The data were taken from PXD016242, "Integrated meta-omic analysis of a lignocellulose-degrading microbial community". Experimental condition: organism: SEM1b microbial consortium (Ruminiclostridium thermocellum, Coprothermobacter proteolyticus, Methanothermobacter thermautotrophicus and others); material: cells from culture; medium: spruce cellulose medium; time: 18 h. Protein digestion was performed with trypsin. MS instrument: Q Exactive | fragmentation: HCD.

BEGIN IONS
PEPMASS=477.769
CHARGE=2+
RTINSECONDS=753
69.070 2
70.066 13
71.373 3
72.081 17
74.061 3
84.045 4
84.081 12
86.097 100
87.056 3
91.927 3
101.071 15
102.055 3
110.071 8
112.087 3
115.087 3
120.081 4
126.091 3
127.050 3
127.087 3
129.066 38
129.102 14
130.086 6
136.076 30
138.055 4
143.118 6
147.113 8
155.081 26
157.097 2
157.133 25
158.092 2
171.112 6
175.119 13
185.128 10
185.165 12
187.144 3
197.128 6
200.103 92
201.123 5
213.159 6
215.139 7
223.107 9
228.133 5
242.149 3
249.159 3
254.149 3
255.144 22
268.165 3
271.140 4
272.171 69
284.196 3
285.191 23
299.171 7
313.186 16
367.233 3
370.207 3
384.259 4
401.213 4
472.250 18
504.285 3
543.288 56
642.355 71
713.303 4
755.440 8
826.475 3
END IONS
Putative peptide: GAAIVAAEPR
Assignment confidence: strong, 90%
Calculated monoisotopic mass: 953.5294 Da | Backbone bonds with an ion: 8 of 9 | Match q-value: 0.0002 | From protein: Cell shape-determining protein MreB (mreB, A0A842YPQ8) | Location: 335-344 | Species: Methanothermobacter thermautotrophicus | Stretches of unproven order: G1-A2
Fragment ions: imm L/I at 86.097 | b3 at 200.103 | y6 at 642.355 | y2 at 272.171 | y5 at 543.288 | b2 at 129.066 | internal AI-CO at 157.133 | a4 at 285.191 | y2-NH3 at 255.144 | y4 at 472.250 | imm V at 72.081 | b4 at 313.186 | a2 at 101.071 | y1 at 175.119 | imm P at 70.066 | internal IV-CO at 185.165 | internal AI at 185.128 | y7 at 755.440 | internal VA at 171.112 | internal IV at 213.159 | internal VA-CO at 143.118 | y3 at 401.213 | imm E-H2O at 84.045 | internal VAA at 242.149 | imm R-NH3 at 112.087 | imm E at 102.055 | internal AIV at 284.196 | y8 at 826.475 | y1-NH3 at 158.092